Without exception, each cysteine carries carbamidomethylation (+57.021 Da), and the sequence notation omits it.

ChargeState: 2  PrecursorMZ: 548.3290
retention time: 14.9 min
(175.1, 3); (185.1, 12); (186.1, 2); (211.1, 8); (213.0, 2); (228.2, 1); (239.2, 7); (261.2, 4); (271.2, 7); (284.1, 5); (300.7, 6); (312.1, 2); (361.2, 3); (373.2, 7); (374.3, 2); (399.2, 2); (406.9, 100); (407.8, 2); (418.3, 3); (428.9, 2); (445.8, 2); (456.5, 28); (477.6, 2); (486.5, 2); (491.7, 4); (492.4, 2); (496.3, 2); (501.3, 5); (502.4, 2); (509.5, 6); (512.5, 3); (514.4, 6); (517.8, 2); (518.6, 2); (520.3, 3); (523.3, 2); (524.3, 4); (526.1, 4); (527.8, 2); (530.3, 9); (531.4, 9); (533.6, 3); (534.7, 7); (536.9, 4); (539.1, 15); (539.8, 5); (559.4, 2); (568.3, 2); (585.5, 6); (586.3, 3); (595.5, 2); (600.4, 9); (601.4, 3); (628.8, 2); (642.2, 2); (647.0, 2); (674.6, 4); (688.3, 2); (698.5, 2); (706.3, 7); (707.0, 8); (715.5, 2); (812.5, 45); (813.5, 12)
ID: IAVPDVKPTR (confidence 99%)
Modified residues: none; Chemical formula: C49H86N14O14; Theoretical neutral mass: 1094.6448 Da; Explained intensity: 60%; Backbone bonds with an ion: 6 of 9; Organism: Trypanosoma brucei; Measured neutral mass: 1094.643 Da; Order not fixed by the main ion series: I1-A2, P4-D5, P8-T9
Annotation: 175.1 -> y1+ +R, 373.2 -> y3+ +PT, 501.3 -> y4+ +K, 600.4 -> y5+ +V, 812.5 -> y7+ +PD, 406.9 -> y7++, 456.5 -> y8++ +V, 185.1 -> b2+ +IA, 284.1 -> b3+ +V, 595.5 -> b6+ +PDV, 706.3 -> b7-NH3+, 539.1 -> precursor-H2O++, 374.3 -> y3+ M+1, 502.4 -> y4+ M+1, 601.4 -> y5+ M+1, 813.5 -> y7+ M+1

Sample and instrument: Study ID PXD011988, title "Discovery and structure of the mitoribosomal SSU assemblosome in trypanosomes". The sample comes from Trypanosoma brucei brucei TREU927. Sample conditions: strain: TREU927; material: affinity-purified mitoribosomal small subunit assembly intermediate. Digest: trypsin. Instrument used: LTQ Orbitrap Elite. Fragment m/z values are accurate only to about 0.5.